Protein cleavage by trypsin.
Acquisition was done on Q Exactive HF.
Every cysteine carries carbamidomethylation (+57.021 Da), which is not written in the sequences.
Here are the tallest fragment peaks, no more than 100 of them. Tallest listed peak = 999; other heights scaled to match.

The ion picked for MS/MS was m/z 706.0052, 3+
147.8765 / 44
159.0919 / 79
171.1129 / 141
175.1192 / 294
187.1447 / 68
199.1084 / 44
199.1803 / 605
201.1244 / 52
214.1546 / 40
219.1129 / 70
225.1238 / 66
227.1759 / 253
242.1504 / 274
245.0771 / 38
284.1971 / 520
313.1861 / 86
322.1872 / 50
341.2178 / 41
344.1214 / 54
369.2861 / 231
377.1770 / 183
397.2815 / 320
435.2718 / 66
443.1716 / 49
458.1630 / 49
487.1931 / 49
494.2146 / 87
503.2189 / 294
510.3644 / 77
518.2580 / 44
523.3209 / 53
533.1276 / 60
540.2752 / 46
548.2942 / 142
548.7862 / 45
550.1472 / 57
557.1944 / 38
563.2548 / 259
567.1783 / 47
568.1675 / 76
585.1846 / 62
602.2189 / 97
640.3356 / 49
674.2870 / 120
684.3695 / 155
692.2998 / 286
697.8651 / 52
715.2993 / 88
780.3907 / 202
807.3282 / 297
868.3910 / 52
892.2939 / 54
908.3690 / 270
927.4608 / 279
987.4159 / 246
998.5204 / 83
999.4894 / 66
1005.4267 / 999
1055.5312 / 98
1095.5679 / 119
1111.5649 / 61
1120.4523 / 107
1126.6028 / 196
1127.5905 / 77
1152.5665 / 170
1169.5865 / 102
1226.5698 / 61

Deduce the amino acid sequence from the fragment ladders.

The precursor at m/z 706.0052, charge 3+, has a neutral mass of 2114.994 Da.

Reading from the C-terminal end, the y series starts at water plus a proton (19.018):
y1 175.1192: +156.1014 = R
y3 377.1770: +202.0578 = a gap consistent with A + M, or D + S
y4 563.2548: +186.0778 = W
y5 692.2998: +129.0450 = E
y6 807.3282: +115.0284 = D
y7 908.3690: +101.0408 = T
y8 1005.4267: +97.0577 = P
y9 1120.4523: +115.0256 = D
Taking the last y ion from MH+ leaves 995.55 = an unassigned stretch

Beginning at a proton (1.007), read the b ions from the N-terminus:
b2 227.1759: +226.1686 = maybe L/I + L/I
b3 284.1971: +57.0212 = G
b4 397.2815: +113.0844 = L/I
b5 510.3644: +113.0829 = L/I
b ion 1111.5649: +601.2005 = an unassigned stretch

The complement of y 1120.4523 lies 486.19 from b 510.3644: an unassigned stretch

Result: [226.1686]GLL[486.19]DPTDEW[202.0578]R, incomplete where a mass is shown. L = Leu or Ile.

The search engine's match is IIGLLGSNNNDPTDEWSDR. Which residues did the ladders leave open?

II accounts for the 226.1686 gap (calc. 226.168).
GSNNN accounts for the 486.19 gap (calc. 486.182).
SD accounts for the 202.0578 gap (calc. 202.059).
Peptide mass: 2114.987 Da (calculated).

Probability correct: 0.99
Matched peaks: 175.1192 (y1); 377.1770 (y3); 563.2548 (y4); 692.2998 (y5); 807.3282 (y6); 908.3690 (y7); 1005.4267 (y8); 503.2189 (y8^2); 1120.4523 (y9); 227.1759 (b2); 284.1971 (b3); 397.2815 (b4); 510.3644 (b5); 1111.5649 (b11); 674.2870 (y5-18); 987.4159 (y8-18); 494.2146 (y8-18^2); 199.1803 (a2); 369.2861 (a4); 171.1129 (int(IG)); 199.1084 (int(PT)); 245.0771 (int(DE)); 341.2178 (int(GLLG)); 344.1214 (int(NND)); 458.1630 (int(NNND)); 159.0919 (W immonium)